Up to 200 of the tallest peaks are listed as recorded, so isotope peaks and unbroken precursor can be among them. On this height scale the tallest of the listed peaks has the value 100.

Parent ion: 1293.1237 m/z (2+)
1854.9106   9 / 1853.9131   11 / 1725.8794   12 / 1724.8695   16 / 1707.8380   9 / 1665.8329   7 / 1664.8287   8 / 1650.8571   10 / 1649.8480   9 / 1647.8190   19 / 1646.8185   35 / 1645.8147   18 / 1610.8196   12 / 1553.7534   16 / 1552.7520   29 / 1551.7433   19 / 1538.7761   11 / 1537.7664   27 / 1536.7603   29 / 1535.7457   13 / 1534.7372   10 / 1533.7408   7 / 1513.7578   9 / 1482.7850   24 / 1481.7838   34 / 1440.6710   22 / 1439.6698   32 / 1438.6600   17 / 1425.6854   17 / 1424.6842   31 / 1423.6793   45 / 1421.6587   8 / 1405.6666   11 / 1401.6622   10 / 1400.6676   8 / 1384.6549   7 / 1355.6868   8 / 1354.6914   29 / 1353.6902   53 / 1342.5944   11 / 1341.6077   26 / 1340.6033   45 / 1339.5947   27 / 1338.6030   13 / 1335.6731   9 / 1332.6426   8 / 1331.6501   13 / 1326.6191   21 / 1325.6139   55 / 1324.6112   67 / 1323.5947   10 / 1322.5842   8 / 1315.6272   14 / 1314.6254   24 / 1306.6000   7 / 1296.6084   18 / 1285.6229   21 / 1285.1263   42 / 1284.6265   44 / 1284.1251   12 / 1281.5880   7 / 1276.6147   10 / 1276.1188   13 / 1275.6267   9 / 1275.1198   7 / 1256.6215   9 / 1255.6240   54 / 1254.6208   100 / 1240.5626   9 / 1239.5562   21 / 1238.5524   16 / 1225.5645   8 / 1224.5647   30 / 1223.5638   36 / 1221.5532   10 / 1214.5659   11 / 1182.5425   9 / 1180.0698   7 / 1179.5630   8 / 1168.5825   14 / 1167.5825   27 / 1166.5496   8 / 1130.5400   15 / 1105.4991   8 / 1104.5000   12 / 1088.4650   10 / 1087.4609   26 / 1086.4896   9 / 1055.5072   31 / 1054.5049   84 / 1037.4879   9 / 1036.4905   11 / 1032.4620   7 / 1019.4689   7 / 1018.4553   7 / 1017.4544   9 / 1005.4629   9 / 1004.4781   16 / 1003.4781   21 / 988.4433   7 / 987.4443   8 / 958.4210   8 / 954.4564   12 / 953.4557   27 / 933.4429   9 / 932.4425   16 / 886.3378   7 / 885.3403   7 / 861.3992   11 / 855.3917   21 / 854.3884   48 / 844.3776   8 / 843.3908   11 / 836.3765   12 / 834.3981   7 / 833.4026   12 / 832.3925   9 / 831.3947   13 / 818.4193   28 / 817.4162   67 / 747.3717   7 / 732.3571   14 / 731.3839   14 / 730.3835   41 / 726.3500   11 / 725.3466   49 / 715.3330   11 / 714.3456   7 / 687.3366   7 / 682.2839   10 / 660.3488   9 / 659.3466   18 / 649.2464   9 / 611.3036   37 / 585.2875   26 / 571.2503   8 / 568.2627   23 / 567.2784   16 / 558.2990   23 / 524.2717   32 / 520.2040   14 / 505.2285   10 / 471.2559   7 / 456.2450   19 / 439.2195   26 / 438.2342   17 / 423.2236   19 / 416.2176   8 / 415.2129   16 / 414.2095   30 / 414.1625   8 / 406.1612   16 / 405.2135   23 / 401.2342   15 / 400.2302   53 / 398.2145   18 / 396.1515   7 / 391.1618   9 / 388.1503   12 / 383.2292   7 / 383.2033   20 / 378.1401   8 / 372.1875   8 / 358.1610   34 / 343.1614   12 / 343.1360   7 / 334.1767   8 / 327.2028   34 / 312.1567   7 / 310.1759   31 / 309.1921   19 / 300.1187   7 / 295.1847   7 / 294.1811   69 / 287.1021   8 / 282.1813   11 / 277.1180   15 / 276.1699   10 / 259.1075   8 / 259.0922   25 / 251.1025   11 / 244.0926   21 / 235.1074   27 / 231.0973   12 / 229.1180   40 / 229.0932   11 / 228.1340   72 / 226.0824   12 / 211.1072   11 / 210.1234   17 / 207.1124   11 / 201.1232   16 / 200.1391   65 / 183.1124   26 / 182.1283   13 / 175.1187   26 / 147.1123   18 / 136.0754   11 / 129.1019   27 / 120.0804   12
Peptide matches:
1. QVVEEFENEKVSITVENSTEFK (0.90)
Monoisotopic mass: 2584.2544 Da | Precursor error: -8.4 ppm | Explained intensity: 54% | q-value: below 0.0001 | Source protein: DNA-directed RNA polymerase subunit alpha (rpoA, A0A2G8I966) | Position in protein: 90-111 | Order taken from the database: Q1-V2
Peak labels: imm(F) (120.0804), y1-H2O (129.1019), y1 (147.1123), int(SI-H2O) (183.1124), a2 (200.1391), int(SI) (201.1232), b2-H2O (210.1234), b2-NH3 (211.1072), int(EN-H2O) (226.0824), b2 (228.1340), int(VE) (229.1180), int(TE) (231.0973), int(EN) (244.0926), int(EE) (259.0922), int(EF-H2O) (259.1075), y2-H2O (276.1699), int(EF) (277.1180), y2 (294.1811), y2 isotope (295.1847), b3-H2O (309.1921), b3-NH3 (310.1759), b3 (327.2028), int(VEN) (343.1614), int(VEE) (358.1610), int(NEK) (372.1875), int(EEF-H2O) (388.1503), int(FEN) (391.1618), y3-H2O (405.2135), int(EEF) (406.1612), y3 (423.2236), b4-H2O (438.2342), b4-NH3 (439.2195), b4 (456.2450), int(NEKV) (471.2559), int(VEEF) (505.2285), int(EFEN) (520.2040), y4 (524.2717), b5-H2O (567.2784), b5-NH3 (568.2627), b5 (585.2875), y5 (611.3036), b6-H2O (714.3456), b6-NH3 (715.3330), y6 (725.3466), y6 isotope (726.3500), b6 (732.3571), a7 (833.4026), y7-H2O (836.3765), b7-H2O (843.3908), b7-NH3 (844.3776), y7 (854.3884), y7 isotope (855.3917), b7 (861.3992), y8 (953.4557), y8 isotope (954.4564), b8-NH3 (958.4210), y9-H2O (1036.4905), y9-H2O isotope (1037.4879), y9 (1054.5049), y9 isotope (1055.5072), b9-NH3 (1087.4609), b9-NH3 isotope (1088.4650), y10 (1167.5825), y10 isotope (1168.5825), y20^2 (1179.5630), y20^2 isotope (1180.0698), b10-H2O (1214.5659), y11 (1254.6208), y11 isotope (1255.6240), y11 2nd isotope (1256.6215), p-H2O^2 (1284.1251), p-NH3^2 (1284.6265), p-NH3^2 isotope (1285.1263), p-NH3^2 2nd isotope (1285.6229), b11-NH3 (1314.6254), b11-NH3 isotope (1315.6272), b11 (1331.6501), b11 isotope (1332.6426), y12-H2O (1335.6731), y12 (1353.6902), y12 isotope (1354.6914), y12 2nd isotope (1355.6868), b12-H2O (1400.6676), b12-NH3 (1401.6622), y13 (1481.7838), y13 isotope (1482.7850), b13-H2O (1513.7578), y14 (1610.8196), y15-NH3 (1707.8380), y15 (1724.8695), y15 isotope (1725.8794), y16 (1853.9131), y16 isotope (1854.9106)

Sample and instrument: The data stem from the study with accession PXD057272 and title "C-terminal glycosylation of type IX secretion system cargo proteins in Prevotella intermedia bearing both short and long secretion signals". The sample analysed here came from Prevotella intermedia ATCC 25611 = DSM 20706. Sample conditions: strain: ATCC 25611; medium: brain-heart infusion and tryptic soy broth with hemin, vitamin K and cysteine; time: 24 h growth. Digestion protease: trypsin. Instrument for these spectra: Orbitrap Fusion Lumos.